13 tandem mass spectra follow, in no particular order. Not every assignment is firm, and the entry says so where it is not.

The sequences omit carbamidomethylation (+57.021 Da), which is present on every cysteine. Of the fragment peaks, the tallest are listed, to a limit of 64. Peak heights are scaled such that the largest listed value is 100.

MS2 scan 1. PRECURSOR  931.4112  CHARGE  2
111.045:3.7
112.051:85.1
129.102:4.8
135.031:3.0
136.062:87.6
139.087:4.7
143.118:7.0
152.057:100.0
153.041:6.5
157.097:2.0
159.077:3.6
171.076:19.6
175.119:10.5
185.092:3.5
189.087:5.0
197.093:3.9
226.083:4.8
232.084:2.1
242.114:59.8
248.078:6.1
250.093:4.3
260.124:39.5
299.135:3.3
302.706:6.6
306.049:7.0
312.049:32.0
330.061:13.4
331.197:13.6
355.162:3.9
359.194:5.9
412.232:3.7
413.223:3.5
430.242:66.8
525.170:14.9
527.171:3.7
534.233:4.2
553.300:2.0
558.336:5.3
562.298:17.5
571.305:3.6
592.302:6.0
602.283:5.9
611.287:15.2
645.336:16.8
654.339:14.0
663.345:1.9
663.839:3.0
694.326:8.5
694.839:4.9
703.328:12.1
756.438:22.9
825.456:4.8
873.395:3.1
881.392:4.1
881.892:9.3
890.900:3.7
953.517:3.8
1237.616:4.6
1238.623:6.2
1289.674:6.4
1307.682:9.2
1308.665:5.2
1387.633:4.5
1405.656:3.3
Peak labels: y1 +R = 175.119, y4 +PSA = 430.242, y5 +K = 558.336, y7 +PT = 756.438, b2 +TS = 189.087, b3 +A = 260.124, b4 +V = 359.194, y4-H2O = 412.232, y8-H3PO4 = 825.456, y10-H3PO4 = 953.517, y12-H3PO4++ = 571.305, y12-H2O++ = 611.287, y14-H3PO4 = 1405.656, y14-H3PO4++ = 703.328, b2-H2O = 171.076, b3-H2O = 242.114, a4 = 331.197
Match: TSAVPS(ph)STGAS(ph)PTKPSAR, probability 45%; alternatively TSAVPSS(ph)TGAS(ph)PTKPSAR, probability 25%; alternatively TSAVPSST(ph)GAS(ph)PTKPSAR, probability 25%
Too few site-determining ions to place the modification firmly.

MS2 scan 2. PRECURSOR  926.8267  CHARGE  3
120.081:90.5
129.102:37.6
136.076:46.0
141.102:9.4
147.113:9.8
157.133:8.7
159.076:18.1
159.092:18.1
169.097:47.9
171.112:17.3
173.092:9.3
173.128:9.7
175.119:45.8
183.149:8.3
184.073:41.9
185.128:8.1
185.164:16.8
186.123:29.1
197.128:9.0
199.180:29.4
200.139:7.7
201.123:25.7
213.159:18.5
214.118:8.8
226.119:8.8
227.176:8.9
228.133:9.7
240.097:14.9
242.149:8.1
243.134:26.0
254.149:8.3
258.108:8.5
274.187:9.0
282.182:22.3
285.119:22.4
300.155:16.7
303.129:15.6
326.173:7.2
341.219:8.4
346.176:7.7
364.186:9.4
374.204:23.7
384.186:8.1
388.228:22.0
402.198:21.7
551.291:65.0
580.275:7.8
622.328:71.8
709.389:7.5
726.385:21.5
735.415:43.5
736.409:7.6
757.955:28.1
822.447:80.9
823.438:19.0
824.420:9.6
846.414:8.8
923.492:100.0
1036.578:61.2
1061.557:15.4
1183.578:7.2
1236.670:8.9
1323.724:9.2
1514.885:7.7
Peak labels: y1 +R = 175.119, y2 +V = 274.187, y3 +N = 388.228, y4 +Y = 551.291, y5 +A = 622.328, y6 +L = 735.415, y7 +S = 822.447, y8 +T = 923.492, y9 +L = 1036.578, y12 +SSL = 1323.724, b2 +SA = 159.076, b4 +SG = 303.129, b5 +V = 402.198, b4-H2O = 285.119, b5-H2O = 384.186, a5 = 374.204, internal-LA-CO = 157.133, internal-LS-CO = 173.128, internal-LA = 185.128, internal-NV-CO = 186.123, internal-LL-CO = 199.180, internal-LS = 201.123, internal-NV = 214.118, internal-LL = 227.176, internal-LE = 243.134, internal-LSY-H2O = 346.176, internal-LSY = 364.186, imm(F) = 120.081, imm(Y) = 136.076
Match: SASGVSFLSYLLETSSLLTSLAYNVR, probability 99%

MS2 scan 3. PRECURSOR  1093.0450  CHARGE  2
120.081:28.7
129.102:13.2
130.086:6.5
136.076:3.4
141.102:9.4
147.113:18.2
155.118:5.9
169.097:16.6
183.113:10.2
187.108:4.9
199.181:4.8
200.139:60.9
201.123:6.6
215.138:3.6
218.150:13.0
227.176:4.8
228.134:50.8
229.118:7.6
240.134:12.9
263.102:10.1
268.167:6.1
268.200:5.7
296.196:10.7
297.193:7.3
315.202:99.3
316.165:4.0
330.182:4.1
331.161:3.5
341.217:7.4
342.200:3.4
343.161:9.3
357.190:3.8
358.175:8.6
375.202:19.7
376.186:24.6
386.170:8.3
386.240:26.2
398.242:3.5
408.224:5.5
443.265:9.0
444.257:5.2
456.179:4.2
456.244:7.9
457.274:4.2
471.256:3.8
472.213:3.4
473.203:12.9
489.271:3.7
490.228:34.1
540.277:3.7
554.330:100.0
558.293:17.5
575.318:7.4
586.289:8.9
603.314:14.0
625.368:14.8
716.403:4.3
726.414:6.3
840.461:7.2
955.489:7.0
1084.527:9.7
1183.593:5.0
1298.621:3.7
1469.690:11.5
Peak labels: y1 +K = 147.113, y2 +A = 218.150, y3 +P = 315.202, y4 +A = 386.240, y5 +A = 457.274, y6 +P = 554.330, y7 +A = 625.368, y8 +T = 726.414, y9 +N = 840.461, y10 +D = 955.489, y11 +E = 1084.527, y12 +V = 1183.593, y13 +D = 1298.621, y15 +GN = 1469.690, b2 +NL = 228.134, b3 +F = 375.202, b4 +D = 490.228, b5 +L = 603.314, b6 +L = 716.403, y1-H2O = 129.102, y1-NH3 = 130.086, y2-NH3 = 201.123, y3-H2O = 297.193, b3-H2O = 357.190, b3-NH3 = 358.175, b4-NH3 = 473.203, b5-NH3 = 586.289, a2 = 200.139, a5 = 575.318, internal-AP-CO = 141.102, internal-AP = 169.097, internal-LL-CO = 199.181, internal-LL = 227.176, internal-DL = 229.118, internal-APA = 240.134, internal-FD = 263.102, internal-DLL = 342.200, internal-LFD = 376.186, internal-GNDV = 386.170, internal-LLGN = 398.242, internal-PAAPA = 408.224, internal-LFDL = 489.271, imm(F) = 120.081
Match: NLFDLLGNDVEDNTAPAAPAK, probability 99%

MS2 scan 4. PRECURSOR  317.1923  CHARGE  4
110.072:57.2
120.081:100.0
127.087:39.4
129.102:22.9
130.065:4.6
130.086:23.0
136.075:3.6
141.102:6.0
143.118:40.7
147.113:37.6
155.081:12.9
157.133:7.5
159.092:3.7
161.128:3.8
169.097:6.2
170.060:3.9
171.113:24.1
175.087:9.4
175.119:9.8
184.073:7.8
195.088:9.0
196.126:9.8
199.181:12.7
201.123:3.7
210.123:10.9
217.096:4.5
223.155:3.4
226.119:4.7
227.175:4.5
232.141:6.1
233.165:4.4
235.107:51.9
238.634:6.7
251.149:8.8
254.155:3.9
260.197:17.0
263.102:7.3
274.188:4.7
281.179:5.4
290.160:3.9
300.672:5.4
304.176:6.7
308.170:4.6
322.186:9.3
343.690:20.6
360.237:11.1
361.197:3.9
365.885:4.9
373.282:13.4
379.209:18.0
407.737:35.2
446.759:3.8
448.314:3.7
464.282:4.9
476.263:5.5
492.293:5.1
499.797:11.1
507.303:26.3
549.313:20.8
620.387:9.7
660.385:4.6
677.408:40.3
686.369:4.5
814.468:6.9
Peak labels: y1 +K = 147.113, y3 +GR = 360.237, y4 +F = 507.303, y4++ = 254.155, y5 +L = 620.387, y6 +G = 677.408, y7 +H = 814.468, y7++ = 407.737, y8++ +L = 464.282, y9++ +A = 499.797, y10+++ +P = 365.885, b2 +IG = 171.113, y1-H2O = 129.102, y1-NH3 = 130.086, y6-NH3 = 660.385, a2 = 143.118, internal-GP-CO = 127.087, internal-PA-CO = 141.102, internal-GP = 155.081, internal-PA = 169.097, internal-HG = 195.088, internal-LH-CO = 223.155, internal-GPA = 226.119, internal-LH = 251.149, internal-LHG = 308.170, internal-ALH = 322.186, internal-FGR = 361.197, internal-ALHG = 379.209, internal-PALHG = 476.263, imm(H) = 110.072, imm(F) = 120.081
Match: IGPALHGLFGRK, probability 99%

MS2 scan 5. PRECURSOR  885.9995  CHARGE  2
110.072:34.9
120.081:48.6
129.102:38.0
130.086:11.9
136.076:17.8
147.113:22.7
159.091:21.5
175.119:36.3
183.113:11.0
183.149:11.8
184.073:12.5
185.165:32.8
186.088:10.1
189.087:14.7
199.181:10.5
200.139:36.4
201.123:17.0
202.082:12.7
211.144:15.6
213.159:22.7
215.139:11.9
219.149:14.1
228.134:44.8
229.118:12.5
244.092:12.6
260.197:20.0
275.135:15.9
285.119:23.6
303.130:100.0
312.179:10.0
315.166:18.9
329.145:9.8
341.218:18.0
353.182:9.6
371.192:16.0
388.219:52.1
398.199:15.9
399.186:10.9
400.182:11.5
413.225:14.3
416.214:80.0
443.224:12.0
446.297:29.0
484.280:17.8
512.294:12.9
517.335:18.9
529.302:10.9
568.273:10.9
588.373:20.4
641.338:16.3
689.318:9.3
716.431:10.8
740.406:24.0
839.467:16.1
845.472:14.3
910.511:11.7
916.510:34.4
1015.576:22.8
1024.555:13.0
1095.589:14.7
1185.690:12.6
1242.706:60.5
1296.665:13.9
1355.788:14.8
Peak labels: y1 +K = 147.113, y2 +L = 260.197, y4 +SV = 446.297, y5 +A = 517.335, y6 +A = 588.373, y7 +Q = 716.431, y8 +E = 845.472, y9 +A = 916.510, y10 +V = 1015.576, y12 +GL = 1185.690, y13 +G = 1242.706, y14 +I = 1355.788, b2 +TS = 189.087, b3 +N = 303.130, b4 +L = 416.214, b5 +I = 529.302, y1-H2O = 129.102, y1-NH3 = 130.086, b3-H2O = 285.119, b4-H2O = 398.199, b4-NH3 = 399.186, a3 = 275.135, a4 = 388.219, internal-SN-H2O = 184.073, internal-LV-CO = 185.165, internal-NL-CO = 200.139, internal-SN = 202.082, internal-LV = 213.159, internal-NL = 228.134, internal-SNL = 315.166, internal-AEQ = 329.145, internal-NLI = 341.218, internal-AEQA = 400.182
Match: TSNLIGGLVAEQAASVLK, probability 99%

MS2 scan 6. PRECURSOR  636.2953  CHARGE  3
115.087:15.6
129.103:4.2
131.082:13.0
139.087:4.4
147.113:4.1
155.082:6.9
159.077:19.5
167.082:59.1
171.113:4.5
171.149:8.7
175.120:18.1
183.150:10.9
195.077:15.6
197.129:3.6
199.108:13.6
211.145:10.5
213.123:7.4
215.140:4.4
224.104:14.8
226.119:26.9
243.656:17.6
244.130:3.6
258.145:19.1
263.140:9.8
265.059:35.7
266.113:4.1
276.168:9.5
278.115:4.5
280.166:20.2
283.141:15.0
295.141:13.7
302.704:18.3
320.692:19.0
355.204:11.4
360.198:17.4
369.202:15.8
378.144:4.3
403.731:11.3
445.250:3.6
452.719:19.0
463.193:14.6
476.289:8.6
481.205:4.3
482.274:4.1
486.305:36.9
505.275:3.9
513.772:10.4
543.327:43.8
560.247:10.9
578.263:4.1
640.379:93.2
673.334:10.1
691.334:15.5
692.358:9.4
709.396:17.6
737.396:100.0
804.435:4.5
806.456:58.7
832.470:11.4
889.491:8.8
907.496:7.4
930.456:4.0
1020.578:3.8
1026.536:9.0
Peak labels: y1 +R = 175.120, y2 +T = 276.168, y4 +PL = 486.305, y4++ = 243.656, y5 +G = 543.327, y6 +P = 640.379, y6++ = 320.692, y8++ +PS(ph) = 452.719, y7-H3PO4 = 709.396, y7-H3PO4++ = 355.204, y8-H3PO4 = 806.456, y8-H3PO4++ = 403.731, y9-H3PO4 = 907.496, y10-H3PO4 = 1020.578, b3-H2O = 266.113, b5-H3PO4 = 481.205, b6-H3PO4 = 578.263, b8-H3PO4 = 804.435, a2 = 159.077, internal-GP = 155.082, internal-TP-CO = 171.113, internal-PL-CO = 183.150, internal-LT-H2O = 197.129, internal-TP = 199.108, internal-PL = 211.145, internal-LT = 215.140, internal-PQ = 226.119, internal-S(ph)P = 265.059, internal-GPQ = 283.141, internal-S(ph)PL = 378.144
Match: EGPQS(ph)PLLTPS(ph)PGPLTR, probability 90%; alternatively EGPQSPLLT(ph)PS(ph)PGPLTR, probability 5%
Too few site-determining ions to place the modification firmly.

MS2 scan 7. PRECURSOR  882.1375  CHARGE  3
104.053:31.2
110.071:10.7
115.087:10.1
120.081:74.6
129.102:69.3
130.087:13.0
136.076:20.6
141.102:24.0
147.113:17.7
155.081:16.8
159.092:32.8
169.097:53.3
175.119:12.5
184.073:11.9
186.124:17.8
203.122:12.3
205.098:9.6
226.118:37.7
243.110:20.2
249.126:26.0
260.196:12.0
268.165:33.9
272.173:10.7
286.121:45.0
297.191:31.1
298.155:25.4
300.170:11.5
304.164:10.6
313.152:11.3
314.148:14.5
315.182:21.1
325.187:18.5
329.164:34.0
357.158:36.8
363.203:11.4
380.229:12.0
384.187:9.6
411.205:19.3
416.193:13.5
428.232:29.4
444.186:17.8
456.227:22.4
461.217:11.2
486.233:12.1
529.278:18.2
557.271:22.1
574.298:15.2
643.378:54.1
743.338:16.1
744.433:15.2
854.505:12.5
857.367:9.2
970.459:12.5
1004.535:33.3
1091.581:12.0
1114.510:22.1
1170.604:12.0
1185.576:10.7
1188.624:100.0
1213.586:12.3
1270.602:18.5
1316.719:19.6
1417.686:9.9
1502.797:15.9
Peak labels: y1 +K = 147.113, y2 +L = 260.196, y6 = 643.378, y7 +T = 744.433, y9 +PY = 1004.535, y10 +S = 1091.581, y11 +P = 1188.624, y12 +K = 1316.719, y13 +W = 1502.797, b3 +MGP = 286.121, b4 +A = 357.158, b5 +V = 456.227, y1-H2O = 129.102, y1-NH3 = 130.087, y11-H2O = 1170.604, a4 = 329.164, a5 = 428.232, internal-GPA = 226.118, internal-AGN = 243.110, internal-PAV = 268.165, internal-TPN = 313.152, internal-AGNA = 314.148, internal-GPAV = 325.187, internal-PNTA = 384.187, imm(M) = 104.053, imm(F) = 120.081, imm(Y) = 136.076, imm(W) = 159.092
Match: MGPAVLAGNAFIWKPSPYTPNTALK, probability 99%

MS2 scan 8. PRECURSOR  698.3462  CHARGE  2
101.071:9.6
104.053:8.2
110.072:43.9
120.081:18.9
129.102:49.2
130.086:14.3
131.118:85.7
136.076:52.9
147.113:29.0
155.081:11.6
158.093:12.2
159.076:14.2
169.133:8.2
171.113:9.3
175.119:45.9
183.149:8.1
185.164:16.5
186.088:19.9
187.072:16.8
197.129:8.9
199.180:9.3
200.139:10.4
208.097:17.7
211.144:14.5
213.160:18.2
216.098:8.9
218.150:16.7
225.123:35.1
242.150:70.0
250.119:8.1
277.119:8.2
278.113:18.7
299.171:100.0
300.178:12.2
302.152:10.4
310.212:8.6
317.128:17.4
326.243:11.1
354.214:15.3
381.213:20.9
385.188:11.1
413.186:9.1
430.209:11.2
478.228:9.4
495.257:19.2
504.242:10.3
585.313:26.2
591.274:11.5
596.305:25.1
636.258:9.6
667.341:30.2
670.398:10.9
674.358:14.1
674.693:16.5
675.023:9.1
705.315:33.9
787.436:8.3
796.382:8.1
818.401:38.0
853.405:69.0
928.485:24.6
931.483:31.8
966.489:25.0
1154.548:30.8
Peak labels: y1 +K = 147.113, y2 +A = 218.150, y3 +Y = 381.213, y4 +N = 495.257, y5 +T = 596.305, y6 +A = 667.341, y7 +E = 796.382, y8 +G = 853.405, y9 +I = 966.489, y11 +GM = 1154.548, b2 +LQ = 242.150, b3 +G = 299.171, b4 +M = 430.209, y1-H2O = 129.102, y1-NH3 = 130.086, y2-H2O = 200.139, y4-NH3 = 478.228, b2-NH3 = 225.123, b4-NH3 = 413.186, internal-QG-CO = 158.093, internal-GE-CO = 159.076, internal-IG = 171.113, internal-QG = 186.088, internal-GE = 187.072, internal-TN = 216.098, internal-NY-CO = 250.119, internal-NY = 278.113, internal-GMI = 302.152, internal-QGM = 317.128, imm(Q) = 101.071, imm(M) = 104.053, imm(Y) = 136.076
Match: LQGMIGEATNYAK, probability 99%

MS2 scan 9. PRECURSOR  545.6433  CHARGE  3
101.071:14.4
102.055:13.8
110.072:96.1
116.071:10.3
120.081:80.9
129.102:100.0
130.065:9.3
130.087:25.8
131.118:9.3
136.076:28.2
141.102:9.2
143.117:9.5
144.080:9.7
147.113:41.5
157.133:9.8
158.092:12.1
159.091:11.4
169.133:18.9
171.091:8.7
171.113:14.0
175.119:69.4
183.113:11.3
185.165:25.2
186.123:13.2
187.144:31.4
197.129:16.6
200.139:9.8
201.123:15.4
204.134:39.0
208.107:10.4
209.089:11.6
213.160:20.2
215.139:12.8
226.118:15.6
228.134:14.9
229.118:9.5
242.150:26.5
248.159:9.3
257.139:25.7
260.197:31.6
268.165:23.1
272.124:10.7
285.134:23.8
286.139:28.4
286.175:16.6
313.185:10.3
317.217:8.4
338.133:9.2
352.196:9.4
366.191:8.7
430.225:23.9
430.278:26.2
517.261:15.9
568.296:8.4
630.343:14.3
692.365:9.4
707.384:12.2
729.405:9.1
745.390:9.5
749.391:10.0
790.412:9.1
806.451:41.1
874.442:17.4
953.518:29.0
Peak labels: y1 +K = 147.113, y2 +G = 204.134, y4 +PE = 430.225, y5 +S = 517.261, y6 +L = 630.343, y7 +V = 729.405, b2 +QP = 226.118, y1-H2O = 129.102, y1-NH3 = 130.087, y2-H2O = 186.123, b2-H2O = 208.107, b2-NH3 = 209.089, b3-NH3 = 338.133, b6-H2O = 692.365, b7-NH3 = 790.412, b13-H2O++ = 707.384, a1 = 101.071, imm(E) = 102.055
Match: QPELNKPVVLSPEGK, probability 99%

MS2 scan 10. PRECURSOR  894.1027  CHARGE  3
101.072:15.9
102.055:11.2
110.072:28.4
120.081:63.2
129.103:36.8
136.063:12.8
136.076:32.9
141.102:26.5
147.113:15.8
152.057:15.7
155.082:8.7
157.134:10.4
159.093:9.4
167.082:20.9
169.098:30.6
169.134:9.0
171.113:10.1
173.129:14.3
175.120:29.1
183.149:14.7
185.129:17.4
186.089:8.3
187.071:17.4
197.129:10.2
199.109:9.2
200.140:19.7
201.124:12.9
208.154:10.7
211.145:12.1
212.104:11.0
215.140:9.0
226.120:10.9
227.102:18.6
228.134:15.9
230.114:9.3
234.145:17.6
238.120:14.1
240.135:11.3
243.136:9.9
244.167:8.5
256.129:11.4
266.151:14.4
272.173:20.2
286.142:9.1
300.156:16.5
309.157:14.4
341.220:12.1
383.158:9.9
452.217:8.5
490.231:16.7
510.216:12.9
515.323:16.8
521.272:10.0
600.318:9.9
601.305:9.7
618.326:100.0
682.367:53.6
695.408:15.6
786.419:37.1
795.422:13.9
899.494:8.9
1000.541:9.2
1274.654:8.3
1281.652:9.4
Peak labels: y1 +K = 147.113, y4 +PNY = 521.272, y5 +P = 618.326, y7 +PA = 786.419, y8 +L = 899.494, b2 +LA = 185.129, b4 +VG = 341.220, y1-H2O = 129.103, y5-NH3 = 601.305, b8-H2O = 795.422, a2 = 157.134, internal-AVG = 228.134, internal-PAP = 266.151, internal-VGE = 286.142, internal-GEL = 300.156, internal-PPN = 309.157, imm(Q) = 101.072, imm(E) = 102.055, imm(Y) = 136.076
Match: LAVGELETQYQPS(ph)VGELPAPPNYK, probability 70%; alternatively LAVGELETQY(ph)QPSVGELPAPPNYK, probability 10%; alternatively LAVGELET(ph)QYQPSVGELPAPPNYK, probability 5%
Too few site-determining ions to place the modification firmly.

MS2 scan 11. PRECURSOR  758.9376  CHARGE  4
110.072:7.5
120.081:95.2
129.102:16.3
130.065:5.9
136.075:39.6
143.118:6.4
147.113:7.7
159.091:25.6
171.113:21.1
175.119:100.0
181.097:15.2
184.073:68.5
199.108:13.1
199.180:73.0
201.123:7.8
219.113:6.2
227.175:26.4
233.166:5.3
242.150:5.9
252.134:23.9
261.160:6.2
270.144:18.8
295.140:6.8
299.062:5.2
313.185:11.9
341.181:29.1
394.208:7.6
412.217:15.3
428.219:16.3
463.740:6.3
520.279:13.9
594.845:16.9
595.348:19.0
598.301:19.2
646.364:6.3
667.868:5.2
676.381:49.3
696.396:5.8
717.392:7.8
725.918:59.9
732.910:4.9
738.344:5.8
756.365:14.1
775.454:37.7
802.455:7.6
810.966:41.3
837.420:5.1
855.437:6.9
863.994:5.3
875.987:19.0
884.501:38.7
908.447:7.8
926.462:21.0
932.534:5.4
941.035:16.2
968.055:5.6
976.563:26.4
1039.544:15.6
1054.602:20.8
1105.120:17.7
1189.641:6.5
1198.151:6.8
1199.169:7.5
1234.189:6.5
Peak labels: y1 +R = 175.119, y10++ = 594.845, y11++ +Y = 676.381, y12++ +V = 725.918, y13++ +V = 775.454, y14++ +A = 810.966, y15++ +F = 884.501, y16++ +L = 941.035, y17++ +A = 976.563, y19++ +GV = 1054.602, y20++ +T = 1105.120, y21++ +W = 1198.151, b2 +IL = 227.175, y11-NH3++ = 667.868, y12-NH3++ = 717.392, y14-NH3++ = 802.455, y15-NH3++ = 875.987, y16-NH3++ = 932.534, y17-NH3++ = 968.055, y21-NH3++ = 1189.641, a2 = 199.180, internal-VA-CO = 143.118, internal-VA = 171.113, internal-PT-H2O = 181.097, internal-PT = 199.108, internal-FA = 219.113, internal-LF-CO = 233.166, internal-PTA-H2O = 252.134, internal-LF = 261.160, internal-PTA = 270.144, internal-PTAA = 341.181, internal-PTAAA = 412.217, imm(F) = 120.081, imm(Y) = 136.075, imm(W) = 159.091, y10++ isotope = 595.348
Match: ILPTAAAWTGVALFAVVYYASGIPRLRR, probability 90%

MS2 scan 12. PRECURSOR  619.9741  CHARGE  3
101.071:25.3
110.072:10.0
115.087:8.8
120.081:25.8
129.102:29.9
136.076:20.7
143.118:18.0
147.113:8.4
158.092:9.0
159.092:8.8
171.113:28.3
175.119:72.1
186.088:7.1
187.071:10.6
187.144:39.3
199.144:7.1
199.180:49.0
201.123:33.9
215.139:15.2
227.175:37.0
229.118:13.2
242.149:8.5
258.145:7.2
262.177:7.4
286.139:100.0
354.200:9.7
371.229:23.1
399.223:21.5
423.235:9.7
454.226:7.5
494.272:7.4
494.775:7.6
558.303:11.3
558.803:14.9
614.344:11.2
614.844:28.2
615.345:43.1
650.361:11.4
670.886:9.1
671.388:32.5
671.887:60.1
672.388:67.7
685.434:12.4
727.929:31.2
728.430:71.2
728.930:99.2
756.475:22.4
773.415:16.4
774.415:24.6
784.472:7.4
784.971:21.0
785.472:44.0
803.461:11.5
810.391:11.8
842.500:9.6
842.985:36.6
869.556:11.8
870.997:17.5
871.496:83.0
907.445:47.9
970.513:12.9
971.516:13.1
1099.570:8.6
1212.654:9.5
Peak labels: y1 +R = 175.119, y3 +TF = 423.235, y5 +NI = 650.361, y6 +C = 810.391, y7 +P = 907.445, y7++ = 454.226, b2 +TL = 215.139, y1-NH3 = 158.092, a2 = 187.144, imm(Q) = 101.071, imm(F) = 120.081, imm(Y) = 136.076
Match: TLYMSGGIQPCNITFR, probability 90%

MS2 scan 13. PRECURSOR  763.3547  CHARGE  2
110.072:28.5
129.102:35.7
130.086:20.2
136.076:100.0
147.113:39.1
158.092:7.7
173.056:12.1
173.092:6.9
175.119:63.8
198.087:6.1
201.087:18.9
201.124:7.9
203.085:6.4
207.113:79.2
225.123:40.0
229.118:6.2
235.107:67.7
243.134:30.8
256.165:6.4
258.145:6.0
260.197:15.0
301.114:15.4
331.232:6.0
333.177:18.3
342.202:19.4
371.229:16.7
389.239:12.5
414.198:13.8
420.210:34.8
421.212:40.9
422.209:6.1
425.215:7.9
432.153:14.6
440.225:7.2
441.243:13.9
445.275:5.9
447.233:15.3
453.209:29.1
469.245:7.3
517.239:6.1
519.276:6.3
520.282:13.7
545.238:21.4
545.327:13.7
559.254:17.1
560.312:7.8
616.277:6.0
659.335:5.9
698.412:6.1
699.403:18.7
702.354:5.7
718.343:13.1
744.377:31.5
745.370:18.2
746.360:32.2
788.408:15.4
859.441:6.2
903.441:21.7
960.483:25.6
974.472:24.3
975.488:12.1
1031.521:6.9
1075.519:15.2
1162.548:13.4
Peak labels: y1 +K = 147.113, y2 +I = 260.197, y3 +E = 389.239, y5 +GV = 545.327, y7 +EN = 788.408, y8 +D = 903.441, y9 +A = 974.472, y10 +T = 1075.519, y11 +S = 1162.548, b2 +YA = 235.107, y1-H2O = 129.102, y1-NH3 = 130.086, y3-H2O = 371.229, a2 = 207.113, internal-ENG = 301.114, internal-VEI = 342.202, imm(Y) = 136.076
Match: YAESTADENGVEIK, probability 99%

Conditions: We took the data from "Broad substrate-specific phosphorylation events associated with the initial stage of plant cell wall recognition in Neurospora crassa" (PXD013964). Sample from Neurospora crassa. The study asks how Neurospora crassa changes protein phosphorylation in the first minutes after sensing plant cell wall-related sugars. Sucrose-grown wild-type mycelium was starved briefly, then shifted for 2 min to D-galacturonic acid plus L-rhamnose, D-glucose, D-xylose, cellobiose or glucomannodextrins, or kept for 1 h without carbon, with 4 biological replicates. Global proteome and IMAC-enriched phosphoproteome were measured label-free. Peptides were generated by digestion with trypsin. The spectra were recorded on Q Exactive.